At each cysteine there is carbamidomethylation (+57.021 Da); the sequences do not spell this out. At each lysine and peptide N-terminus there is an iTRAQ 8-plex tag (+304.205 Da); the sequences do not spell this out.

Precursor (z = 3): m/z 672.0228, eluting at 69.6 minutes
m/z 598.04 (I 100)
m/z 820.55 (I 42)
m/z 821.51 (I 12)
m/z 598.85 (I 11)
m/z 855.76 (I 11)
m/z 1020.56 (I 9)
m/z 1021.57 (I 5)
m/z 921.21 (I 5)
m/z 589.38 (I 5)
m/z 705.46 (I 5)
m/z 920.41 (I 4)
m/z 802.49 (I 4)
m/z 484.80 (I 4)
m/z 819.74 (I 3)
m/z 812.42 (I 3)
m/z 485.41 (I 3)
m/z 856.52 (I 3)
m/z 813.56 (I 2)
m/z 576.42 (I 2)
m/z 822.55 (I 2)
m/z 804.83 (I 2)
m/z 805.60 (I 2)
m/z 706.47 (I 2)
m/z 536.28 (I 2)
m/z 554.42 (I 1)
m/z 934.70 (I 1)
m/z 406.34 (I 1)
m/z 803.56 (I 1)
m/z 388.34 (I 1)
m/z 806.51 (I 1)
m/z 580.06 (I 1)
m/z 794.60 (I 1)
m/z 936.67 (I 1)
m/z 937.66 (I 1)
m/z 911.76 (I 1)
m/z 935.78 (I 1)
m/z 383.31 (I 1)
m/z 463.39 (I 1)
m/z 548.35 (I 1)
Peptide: TGLEDPERYLFVDR (confident)
Mods: only the fixed ones
Theoretical neutral mass: 2013.0474 Da
Precursor mass error: -0.4 ppm
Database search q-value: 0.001
Protein match: Myosin-10 (Myh10, Q9JLT0)
Neutral mass: 2013.047 Da
Fragment annotation: y9++ (598.04) | b5 (820.55) | b5 13C (821.51) | b4 (705.46) | b13++ (920.41) | b5-H2O (802.49) | y7++ (484.80) | y6 (812.42) | b3 (576.42) | b4 13C (706.47) | b5-H2O 13C (803.56)

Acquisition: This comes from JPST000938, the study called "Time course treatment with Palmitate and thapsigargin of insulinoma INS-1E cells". Species: Rattus rattus. Sample details: material: INS-1E insulinoma cells; strain: INS-1E. Protein cleavage by trypsin. Fragmentation was carried out by CID, with LTQ Orbitrap Velos as the instrument. The fragment scans are low resolution (about ±0.5 m/z).